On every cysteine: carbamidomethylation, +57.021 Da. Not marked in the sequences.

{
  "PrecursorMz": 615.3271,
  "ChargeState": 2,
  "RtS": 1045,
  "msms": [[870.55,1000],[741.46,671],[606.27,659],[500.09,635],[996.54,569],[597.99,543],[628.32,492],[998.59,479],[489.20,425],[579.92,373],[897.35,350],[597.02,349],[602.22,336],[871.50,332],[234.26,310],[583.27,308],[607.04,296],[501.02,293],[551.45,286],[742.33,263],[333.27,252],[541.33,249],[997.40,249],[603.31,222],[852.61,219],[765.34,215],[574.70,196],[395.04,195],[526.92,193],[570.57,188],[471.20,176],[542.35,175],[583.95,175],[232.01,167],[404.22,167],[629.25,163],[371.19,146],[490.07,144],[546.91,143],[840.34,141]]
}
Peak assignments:
mz,ion
234.26,y2 +SK
333.27,y3 +V
404.22,y4 +A
541.33,y5 +H
628.32,y6 +S
741.46,y7 +I
371.19,y7^2
870.55,y8 +E
998.59,y9 +K
500.09,y9^2
579.92,y10^2 +C
232.01,b2 +AC
489.20,b4 +KE
602.22,b5 +I
897.35,b8 +SHA
996.54,b9 +V
471.20,b4-H2O
606.27,p-H2O^2
490.07,b4+i
629.25,y6+i
742.33,y7+i
871.50,y8+i
997.40,b9+i
Peptide candidates:
* ACKEISHAVSK	0.99
Modifications: only the fixed ones
Formula: C51H88N16O17S
Theoretical neutral mass: 1228.6234 Da
Precursor error: +13.2 ppm
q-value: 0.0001
Order not shown by the fragments: S10-K11

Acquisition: Sample conditions: organism: Azotobacter chroococcum; strain: NCIMB 8003; material: cells. Digestion of the proteins employed trypsin. These are CID spectra acquired on Orbitrap Fusion. MS2 resolution: low (0.5 m/z tolerance).